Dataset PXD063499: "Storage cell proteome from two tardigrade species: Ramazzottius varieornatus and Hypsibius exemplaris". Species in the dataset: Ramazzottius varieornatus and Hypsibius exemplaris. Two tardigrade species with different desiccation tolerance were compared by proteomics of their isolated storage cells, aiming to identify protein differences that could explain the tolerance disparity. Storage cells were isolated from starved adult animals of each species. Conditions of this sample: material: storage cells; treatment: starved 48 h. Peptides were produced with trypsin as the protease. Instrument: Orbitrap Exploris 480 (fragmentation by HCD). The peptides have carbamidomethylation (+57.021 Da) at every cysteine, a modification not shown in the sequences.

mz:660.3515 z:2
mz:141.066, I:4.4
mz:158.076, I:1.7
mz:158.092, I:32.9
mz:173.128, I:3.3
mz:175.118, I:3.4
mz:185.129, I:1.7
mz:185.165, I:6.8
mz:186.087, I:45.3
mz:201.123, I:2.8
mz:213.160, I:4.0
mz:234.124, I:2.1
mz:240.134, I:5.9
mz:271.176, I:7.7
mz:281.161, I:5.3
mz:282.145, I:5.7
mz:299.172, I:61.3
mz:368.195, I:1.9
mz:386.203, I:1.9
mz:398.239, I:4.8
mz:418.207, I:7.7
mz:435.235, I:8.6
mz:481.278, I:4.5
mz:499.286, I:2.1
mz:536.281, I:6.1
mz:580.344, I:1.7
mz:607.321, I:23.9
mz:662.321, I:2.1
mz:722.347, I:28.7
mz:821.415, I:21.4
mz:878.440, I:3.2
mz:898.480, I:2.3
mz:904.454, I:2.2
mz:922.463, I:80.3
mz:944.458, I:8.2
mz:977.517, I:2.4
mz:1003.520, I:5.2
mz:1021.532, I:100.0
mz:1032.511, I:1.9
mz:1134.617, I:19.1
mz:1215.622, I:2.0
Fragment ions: 158.092 a2 | 173.128 int VT-28 | 175.118 y1 | 185.129 int AI | 185.165 int IV-28 | 186.087 b2 | 201.123 int VT | 213.160 int IV | 271.176 a3 | 281.161 b3-18 | 282.145 b3-17 | 299.172 b3 | 398.239 b4 | 418.207 y3-17 | 435.235 y3 | 481.278 b5-18 | 499.286 b5 | 536.281 y4 | 580.344 b6-18 | 607.321 y5 | 722.347 y6 | 821.415 y7 | 904.454 y8-18 | 922.463 y8 | 1003.520 y9-18 | 1021.532 y9 | 1134.617 y10
Likeliest peptide: NAIVTVDATPYR
Confidence: 99%
Could also be: none
Molecular formula: C58H94N16O19
Calculated monoisotopic mass: 1318.6881 Da
Precursor error: +0.3 ppm
Cleavages seen: 9 of 11
From protein: Small ribosomal subunit protein eS8 (RvY_19496-0, A0A1D1W9H7)
Protein positions: 31-42
Organism: Ramazzottius varieornatus
Precursor neutral mass: 1318.688 Da
Stretches of unproven order: N1-A2, P10-Y11